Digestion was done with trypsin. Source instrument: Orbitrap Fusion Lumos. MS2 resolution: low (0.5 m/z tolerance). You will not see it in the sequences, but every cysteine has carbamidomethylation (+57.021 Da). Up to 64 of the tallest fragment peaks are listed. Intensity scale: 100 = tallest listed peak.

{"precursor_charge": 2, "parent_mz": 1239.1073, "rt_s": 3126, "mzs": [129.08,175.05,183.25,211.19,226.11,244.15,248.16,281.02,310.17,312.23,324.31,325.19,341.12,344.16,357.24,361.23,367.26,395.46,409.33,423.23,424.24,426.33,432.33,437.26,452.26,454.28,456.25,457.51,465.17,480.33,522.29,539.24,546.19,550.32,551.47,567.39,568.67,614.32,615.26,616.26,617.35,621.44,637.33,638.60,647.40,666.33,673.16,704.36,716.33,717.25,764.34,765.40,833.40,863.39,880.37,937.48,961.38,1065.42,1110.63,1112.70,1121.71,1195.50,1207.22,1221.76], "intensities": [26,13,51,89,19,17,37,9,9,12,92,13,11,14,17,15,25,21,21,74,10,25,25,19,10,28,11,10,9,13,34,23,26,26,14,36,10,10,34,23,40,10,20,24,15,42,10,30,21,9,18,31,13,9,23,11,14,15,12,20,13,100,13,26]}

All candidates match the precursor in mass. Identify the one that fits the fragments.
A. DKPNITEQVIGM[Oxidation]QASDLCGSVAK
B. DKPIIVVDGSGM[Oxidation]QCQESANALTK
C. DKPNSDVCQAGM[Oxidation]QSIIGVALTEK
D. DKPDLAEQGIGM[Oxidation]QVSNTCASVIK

Candidate B.

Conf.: 99%
Identified fragments: b6 at 666.33; y6 at 617.35; y2 at 248.16; b5 at 567.39; b12++ at 615.26; b7 at 765.40; y7 at 704.36; b4 at 454.28; y1-H2O at 129.08; b5-NH3 at 550.32; y5 at 546.19; y4 at 432.33; a4 at 426.33; a5 at 539.24; b8 at 880.37; b2-H2O at 226.11; b4-NH3 at 437.26; b2 at 244.15; y3 at 361.23; y9 at 961.38; y3-NH3 at 344.16; y8 at 833.40; y10 at 1121.71; b9 at 937.48; b3 at 341.12; b8-NH3 at 863.39